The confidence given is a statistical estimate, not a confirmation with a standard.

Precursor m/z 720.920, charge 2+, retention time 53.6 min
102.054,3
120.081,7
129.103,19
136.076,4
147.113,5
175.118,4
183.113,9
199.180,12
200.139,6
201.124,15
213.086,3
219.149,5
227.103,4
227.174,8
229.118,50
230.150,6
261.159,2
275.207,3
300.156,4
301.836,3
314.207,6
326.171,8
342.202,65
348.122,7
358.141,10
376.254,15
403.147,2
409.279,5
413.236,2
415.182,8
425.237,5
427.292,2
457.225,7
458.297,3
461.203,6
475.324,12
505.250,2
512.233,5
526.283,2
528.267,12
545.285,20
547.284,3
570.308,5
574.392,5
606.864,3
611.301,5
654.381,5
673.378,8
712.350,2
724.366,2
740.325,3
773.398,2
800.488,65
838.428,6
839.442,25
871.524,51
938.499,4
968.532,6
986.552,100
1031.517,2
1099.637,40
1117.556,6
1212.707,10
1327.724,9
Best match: IDLLDAPEVVTKK [almost certain]
Formula: C65H113N15O21
Calculated monoisotopic mass: 1439.8235 Da
Explained intensity: 72%
Bonds covered: 10 of 12
Taxon: Sordaria macrospora
Precursor neutral mass: 1439.825 Da
Order not shown by the fragments: I1-D2, P7-E8
Marked peaks: {"Imm-E": 102.054, "y1-H2O": 129.103, "y1": 147.113, "int. LL-CO": 199.180, "a2": 201.124, "int. PE": 227.103, "int. LL": 227.174, "b2": 229.118, "int. TK": 230.150, "y2": 275.207, "int. LDA": 300.156, "a3": 314.207, "int. PEV": 326.171, "b3": 342.202, "y3": 376.254, "int. LLDA": 413.236, "int. PEVV": 425.237, "y4-NH3": 458.297, "y4": 475.324, "int. PEVVT": 526.283, "b5": 570.308, "y5": 574.392, "y11++": 606.864, "int. PEVVTK": 654.381, "y7": 800.488, "y8": 871.524, "y9-H2O": 968.532, "y9": 986.552, "y10": 1099.637, "y11": 1212.707}

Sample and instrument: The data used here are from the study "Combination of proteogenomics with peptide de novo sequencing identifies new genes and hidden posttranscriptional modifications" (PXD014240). Source species: Sordaria macrospora. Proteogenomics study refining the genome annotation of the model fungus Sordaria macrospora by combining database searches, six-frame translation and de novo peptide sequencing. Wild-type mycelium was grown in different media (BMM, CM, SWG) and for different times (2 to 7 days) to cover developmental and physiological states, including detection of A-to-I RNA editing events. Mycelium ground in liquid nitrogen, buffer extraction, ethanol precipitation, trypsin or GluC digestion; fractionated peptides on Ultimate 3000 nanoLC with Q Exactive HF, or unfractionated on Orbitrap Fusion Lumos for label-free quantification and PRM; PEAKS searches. The sample: strain: R19027 (wild type); genotype: wild type; genome: PRJNA391581; material: mycelium; time: 7 days; medium: BMM liquid medium; method: trypsin digestion, pH 8. Proteins were proteolysed with trypsin.